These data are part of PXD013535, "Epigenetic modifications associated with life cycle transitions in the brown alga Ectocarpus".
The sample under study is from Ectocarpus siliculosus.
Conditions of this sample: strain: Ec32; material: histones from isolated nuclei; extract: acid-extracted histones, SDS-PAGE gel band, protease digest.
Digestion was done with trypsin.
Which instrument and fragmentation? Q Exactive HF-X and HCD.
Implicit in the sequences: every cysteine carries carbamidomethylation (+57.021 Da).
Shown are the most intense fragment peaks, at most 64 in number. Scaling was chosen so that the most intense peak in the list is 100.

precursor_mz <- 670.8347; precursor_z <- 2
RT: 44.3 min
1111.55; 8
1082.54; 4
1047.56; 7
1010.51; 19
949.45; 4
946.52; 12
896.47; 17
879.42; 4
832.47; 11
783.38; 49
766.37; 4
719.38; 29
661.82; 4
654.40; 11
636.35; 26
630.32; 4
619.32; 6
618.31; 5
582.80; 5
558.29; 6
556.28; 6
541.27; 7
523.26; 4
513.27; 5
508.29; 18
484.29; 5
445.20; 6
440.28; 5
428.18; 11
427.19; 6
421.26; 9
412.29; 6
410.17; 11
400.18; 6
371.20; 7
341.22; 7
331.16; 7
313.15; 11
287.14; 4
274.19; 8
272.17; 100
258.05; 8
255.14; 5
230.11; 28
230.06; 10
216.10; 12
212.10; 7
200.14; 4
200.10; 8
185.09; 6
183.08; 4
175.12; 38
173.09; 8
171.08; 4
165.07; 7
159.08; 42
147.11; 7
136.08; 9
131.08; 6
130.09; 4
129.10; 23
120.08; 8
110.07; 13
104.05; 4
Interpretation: TGATNIM[Oxidation]QSFVR, probability 99%
Modifications: oxidation on M7; Share of listed intensity explained: 57%; Source protein: L-type lectin-like domain-containing protein (Esi_0025_0050, D7FTE2); Protein's organism: Ectocarpus siliculosus; Precursor neutral mass: 1339.655 Da; Order not fixed by the main ion series: T1-G2
Marked peaks: y1 at 175.12, y2 at 274.19, y3 at 421.26, y4 at 508.29, y5 at 636.35, y6 at 783.38, y7 at 896.47, y8 at 1010.51, y9^2 at 556.28, b2 at 159.08, b3 at 230.11, b4 at 331.16, b6 at 558.29, y5-NH3 at 619.32, y6-CH4SO at 719.38, y7-CH4SO at 832.47, y8-CH4SO at 946.52, y9-CH4SO at 1047.56, y10-H2O^2 at 582.80, b3-H2O at 212.10, b4-H2O at 313.15, b5-H2O at 427.19, b5-NH3 at 428.18, b6-NH3 at 541.27, a2 at 131.08, internal-AT at 173.09, internal-TN at 216.10, internal-ATN at 287.14, M immonium at 104.05, F immonium at 120.08